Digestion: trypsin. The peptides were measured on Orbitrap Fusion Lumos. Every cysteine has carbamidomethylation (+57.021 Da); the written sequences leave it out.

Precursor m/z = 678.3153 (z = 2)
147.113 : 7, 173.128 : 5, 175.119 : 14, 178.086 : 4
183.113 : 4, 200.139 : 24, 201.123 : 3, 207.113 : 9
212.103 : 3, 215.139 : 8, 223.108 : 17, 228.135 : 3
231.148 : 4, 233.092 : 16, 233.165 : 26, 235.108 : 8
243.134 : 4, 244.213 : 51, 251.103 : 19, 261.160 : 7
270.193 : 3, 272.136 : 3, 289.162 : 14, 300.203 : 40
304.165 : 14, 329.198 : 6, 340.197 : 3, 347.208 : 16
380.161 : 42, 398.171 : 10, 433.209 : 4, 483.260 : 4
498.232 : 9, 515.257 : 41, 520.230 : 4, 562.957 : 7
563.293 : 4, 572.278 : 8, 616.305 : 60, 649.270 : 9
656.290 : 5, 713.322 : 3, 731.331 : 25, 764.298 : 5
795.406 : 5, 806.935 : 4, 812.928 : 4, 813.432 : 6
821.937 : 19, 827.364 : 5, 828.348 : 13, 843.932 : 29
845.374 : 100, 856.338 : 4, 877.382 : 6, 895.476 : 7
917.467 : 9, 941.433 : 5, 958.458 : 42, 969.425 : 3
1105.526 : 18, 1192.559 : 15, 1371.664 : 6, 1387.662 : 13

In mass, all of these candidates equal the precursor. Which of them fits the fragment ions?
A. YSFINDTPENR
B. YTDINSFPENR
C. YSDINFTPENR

The answer is A, YSFINDTPENR. The number of matched b and y ions is 11 for A, 4 for B and 7 for C.

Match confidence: 0.99
Matched peaks: 845.374 -> y7, 616.305 -> y5, 958.458 -> y8, 380.161 -> b3-H2O, 515.257 -> y4, 233.165 -> internal FI-CO, 731.331 -> y6, 200.139 -> internal IN-CO, 251.103 -> b2, 1105.526 -> y9, 223.108 -> a2, 233.092 -> b2-H2O, 1192.559 -> y10, 175.119 -> y1, 289.162 -> y2, 828.348 -> y7-NH3, 398.171 -> b3, 207.113 -> internal SF-CO, 498.232 -> y4-NH3, 235.108 -> internal SF, 261.160 -> internal FI, 827.364 -> y7-H2O, 941.433 -> y8-NH3, 272.136 -> y2-NH3, 713.322 -> y6-H2O, 228.135 -> internal IN